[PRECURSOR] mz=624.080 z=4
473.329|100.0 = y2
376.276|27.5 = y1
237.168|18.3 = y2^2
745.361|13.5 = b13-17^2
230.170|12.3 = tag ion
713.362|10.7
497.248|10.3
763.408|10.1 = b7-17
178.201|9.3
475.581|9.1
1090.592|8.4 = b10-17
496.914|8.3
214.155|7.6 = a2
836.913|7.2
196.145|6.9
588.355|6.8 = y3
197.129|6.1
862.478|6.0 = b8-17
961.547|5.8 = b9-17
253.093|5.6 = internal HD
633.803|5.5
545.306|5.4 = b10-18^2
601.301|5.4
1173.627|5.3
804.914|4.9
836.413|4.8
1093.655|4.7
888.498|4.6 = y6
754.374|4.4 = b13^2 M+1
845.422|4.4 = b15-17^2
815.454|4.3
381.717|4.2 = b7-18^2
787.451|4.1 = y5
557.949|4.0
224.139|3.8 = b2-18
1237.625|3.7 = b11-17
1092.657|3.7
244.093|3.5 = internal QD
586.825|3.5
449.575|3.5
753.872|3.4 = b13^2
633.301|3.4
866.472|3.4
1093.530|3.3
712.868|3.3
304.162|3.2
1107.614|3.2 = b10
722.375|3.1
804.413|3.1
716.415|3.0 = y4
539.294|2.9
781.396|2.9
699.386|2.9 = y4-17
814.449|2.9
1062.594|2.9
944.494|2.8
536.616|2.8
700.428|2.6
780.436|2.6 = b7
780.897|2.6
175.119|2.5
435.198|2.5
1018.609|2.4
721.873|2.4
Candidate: QLVARPDVVEM[+15.9949]HDVTAQDPK[+229.1629]
Confidence: high, 90%
Modified residues: oxidation on M11 and a TMT 6/10/11-plex tag on K20
Elemental formula: C104[13C]4H178N29[15N]O35S
Matched intensity: 61%
Cleavages seen: 9 of 19
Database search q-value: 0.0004
Protein match: Splicing factor 3B subunit 2 (Sf3b2, Q3UJB0)
Organism: Mus musculus
Neutral mass: 2492.291 Da
Stretches of unproven order: Q1-D7, V8-E10, M11-D13

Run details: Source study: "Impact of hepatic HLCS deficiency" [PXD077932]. The origin of the sample is Mus musculus. The protein sample was treated with trypsin for digestion. Instrument: Orbitrap Fusion Lumos; fragmentation: HCD.